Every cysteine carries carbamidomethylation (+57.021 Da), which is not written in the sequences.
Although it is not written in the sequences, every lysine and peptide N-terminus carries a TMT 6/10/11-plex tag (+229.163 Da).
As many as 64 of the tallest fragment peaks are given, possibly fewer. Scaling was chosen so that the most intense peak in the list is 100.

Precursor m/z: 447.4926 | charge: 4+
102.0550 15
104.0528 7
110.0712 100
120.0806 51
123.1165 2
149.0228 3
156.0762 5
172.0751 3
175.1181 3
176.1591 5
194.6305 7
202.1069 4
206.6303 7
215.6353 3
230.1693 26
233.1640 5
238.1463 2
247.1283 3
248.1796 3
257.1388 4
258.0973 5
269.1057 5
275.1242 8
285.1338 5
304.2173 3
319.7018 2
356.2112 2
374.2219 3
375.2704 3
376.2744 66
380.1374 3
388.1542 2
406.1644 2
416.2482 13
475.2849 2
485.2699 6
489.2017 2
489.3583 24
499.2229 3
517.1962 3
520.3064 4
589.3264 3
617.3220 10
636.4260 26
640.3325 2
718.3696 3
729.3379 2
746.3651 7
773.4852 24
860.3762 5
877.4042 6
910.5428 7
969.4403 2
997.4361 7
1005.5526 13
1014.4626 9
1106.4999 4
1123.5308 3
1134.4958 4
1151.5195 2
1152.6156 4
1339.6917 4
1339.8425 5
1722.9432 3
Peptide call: WSNEMHHFIK
Match confidence: 99%
Calculated monoisotopic mass: 1785.9390 Da
Share of listed intensity explained: 79%
Bonds covered: 8 of 9
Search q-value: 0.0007
Source protein: non-specific serine/threonine protein kinase (NEMVEDRAFT_v1g158852, A7RHW1)
Residues: 244-253
Organism: Nematostella vectensis
Stretches of unproven order: S2-N3
Fragment annotation:
immonium E: 102.0550
immonium M: 104.0528
immonium H: 110.0712
immonium F: 120.0806
whole tag: 230.1693
internal HH-CO: 247.1283
internal HF-CO: 257.1388
internal MH: 269.1057
internal HH: 275.1242
internal HF: 285.1338
y1: 376.2744
internal MHH: 406.1644
b1: 416.2482
a2: 475.2849
b2-H2O: 485.2699
y2: 489.3583
b6-NH3^2+: 499.2229
a3: 589.3264
b3: 617.3220
y3: 636.4260
a4: 718.3696
b4-NH3: 729.3379
b4: 746.3651
y4: 773.4852
b5-NH3: 860.3762
b5: 877.4042
y5: 910.5428
b6-NH3: 997.4361
b6: 1014.4626
a7: 1123.5308
b7-NH3: 1134.4958
b7: 1151.5195
y7-H2O: 1152.6156

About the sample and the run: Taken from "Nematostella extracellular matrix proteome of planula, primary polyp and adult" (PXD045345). Sampled organism(s): Nematostella vectensis. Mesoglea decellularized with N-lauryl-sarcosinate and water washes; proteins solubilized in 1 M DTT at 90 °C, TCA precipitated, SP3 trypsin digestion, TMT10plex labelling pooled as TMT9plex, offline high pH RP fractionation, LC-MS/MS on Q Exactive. Recorded for this sample: material: decellularized mesoglea (extracellular matrix). The sample was digested using trypsin. MS used: Q Exactive.